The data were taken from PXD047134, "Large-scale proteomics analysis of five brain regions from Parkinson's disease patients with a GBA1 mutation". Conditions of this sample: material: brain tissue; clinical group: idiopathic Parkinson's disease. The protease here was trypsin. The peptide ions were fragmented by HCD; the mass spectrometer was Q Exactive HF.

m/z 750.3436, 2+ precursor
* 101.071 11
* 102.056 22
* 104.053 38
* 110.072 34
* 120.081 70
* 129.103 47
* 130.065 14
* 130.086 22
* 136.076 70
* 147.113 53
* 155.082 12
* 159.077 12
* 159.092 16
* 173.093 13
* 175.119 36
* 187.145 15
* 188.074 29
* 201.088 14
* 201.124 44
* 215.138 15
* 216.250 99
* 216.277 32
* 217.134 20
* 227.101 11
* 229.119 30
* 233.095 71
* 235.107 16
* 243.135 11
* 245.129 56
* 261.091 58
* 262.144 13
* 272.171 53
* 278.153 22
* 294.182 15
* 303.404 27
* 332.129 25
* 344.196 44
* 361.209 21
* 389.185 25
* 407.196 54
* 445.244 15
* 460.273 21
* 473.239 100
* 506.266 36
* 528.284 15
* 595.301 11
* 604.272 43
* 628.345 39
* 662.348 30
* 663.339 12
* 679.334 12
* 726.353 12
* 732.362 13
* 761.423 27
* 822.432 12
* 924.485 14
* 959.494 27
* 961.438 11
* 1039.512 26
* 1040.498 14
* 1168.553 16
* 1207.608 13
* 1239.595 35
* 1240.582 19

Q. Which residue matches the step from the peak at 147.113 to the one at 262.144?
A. Taking the difference yields 115.031, in agreement with aspartate (D), residue mass 115.027.

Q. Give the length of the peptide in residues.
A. Length: 13 residues.

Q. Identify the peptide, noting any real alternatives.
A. MEAEDYVMAVVDK
Posterior probability: 0.99

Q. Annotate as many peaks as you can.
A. 102.056 [immonium E] | 104.053 [immonium M] | 129.103 [y1-H2O+] | 130.086 [y1-NH3+] | 136.076 [immonium Y] | 147.113 [y1+] | 233.095 [a2+] | 261.091 [b2+] | 262.144 [y2+] | 332.129 [b3+] | 361.209 [y3+] | 460.273 [y4+] | 662.348 [y6+] | 761.423 [y7+] | 924.485 [y8+] | 1039.512 [y9+] | 1168.553 [y10+] | 1239.595 [y11+]

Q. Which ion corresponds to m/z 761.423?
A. The ion y7+ accounts for m/z 761.423: the last 7 residues (VMAVVDK), charge 1+.

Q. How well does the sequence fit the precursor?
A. The error is +2.9 ppm relative to the theoretical m/z of 750.3415.

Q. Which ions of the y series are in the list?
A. y1, y2, y3, y4, y6, y7, y8, y9, y10 and y11.